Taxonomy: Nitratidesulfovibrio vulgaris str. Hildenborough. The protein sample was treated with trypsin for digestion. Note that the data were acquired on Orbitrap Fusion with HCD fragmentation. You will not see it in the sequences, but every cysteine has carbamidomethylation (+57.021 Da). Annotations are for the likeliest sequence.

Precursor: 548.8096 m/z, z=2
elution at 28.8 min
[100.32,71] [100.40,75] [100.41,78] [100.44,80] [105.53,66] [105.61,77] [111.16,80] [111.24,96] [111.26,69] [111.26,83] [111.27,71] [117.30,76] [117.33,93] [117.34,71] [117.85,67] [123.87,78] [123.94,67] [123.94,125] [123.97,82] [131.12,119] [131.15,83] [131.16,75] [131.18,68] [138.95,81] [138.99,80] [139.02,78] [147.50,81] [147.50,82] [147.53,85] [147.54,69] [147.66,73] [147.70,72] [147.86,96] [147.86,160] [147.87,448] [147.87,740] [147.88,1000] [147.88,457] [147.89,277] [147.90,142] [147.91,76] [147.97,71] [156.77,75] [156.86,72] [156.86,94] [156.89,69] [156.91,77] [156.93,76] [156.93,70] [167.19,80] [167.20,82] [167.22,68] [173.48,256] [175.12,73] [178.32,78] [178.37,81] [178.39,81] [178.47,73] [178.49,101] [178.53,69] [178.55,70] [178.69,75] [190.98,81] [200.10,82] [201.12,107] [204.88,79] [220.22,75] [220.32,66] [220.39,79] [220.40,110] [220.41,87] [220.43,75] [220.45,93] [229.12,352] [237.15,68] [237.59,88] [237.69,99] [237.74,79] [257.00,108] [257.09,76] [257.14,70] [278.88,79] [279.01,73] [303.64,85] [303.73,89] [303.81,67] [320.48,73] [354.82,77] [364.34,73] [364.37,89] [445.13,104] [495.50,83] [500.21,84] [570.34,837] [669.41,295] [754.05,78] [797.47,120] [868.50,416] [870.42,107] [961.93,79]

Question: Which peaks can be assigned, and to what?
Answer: 175.12 is y1, 570.34 is y5, 669.41 is y6, 797.47 is y7, 868.50 is y8, 229.12 is b2, 201.12 is a2

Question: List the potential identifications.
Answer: VEAQVPLGQR [99%]

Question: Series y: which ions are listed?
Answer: y1, y5, y6, y7 and y8.

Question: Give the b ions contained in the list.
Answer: b2.

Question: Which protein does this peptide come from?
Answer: Flagellar protein (DVU_0045, Q72G18), residues 109 to 118.

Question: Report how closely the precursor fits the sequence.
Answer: We calculate m/z 548.8091, so the error is +0.9 ppm.